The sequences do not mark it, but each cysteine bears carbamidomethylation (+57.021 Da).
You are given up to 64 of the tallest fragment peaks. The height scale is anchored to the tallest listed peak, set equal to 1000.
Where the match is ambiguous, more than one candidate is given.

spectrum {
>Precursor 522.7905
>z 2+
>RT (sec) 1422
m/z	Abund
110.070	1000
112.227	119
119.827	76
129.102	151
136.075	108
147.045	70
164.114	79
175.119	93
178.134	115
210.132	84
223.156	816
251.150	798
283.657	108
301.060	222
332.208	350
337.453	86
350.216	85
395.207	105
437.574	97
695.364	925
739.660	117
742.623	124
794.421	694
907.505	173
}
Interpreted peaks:
175.12,y1
695.36,y6
794.42,y7
907.51,y8
251.15,b2
350.22,b3
332.21,b3-H2O
223.16,a2
110.07,H immonium
Top hit: HLVPTHQGR (confidence 98%)
Molecular formula: C45H73N17O12 | Explained intensity: 75% | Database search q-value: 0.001 | Protein: Tyrosine phenol-lyase (tpl, S6A8K6)

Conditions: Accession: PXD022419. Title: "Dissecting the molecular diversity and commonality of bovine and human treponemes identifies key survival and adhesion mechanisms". Experimental condition: organism: Treponema pedis; material: cell pellet. The digest was prepared with trypsin. Acquisition was done on Q Exactive.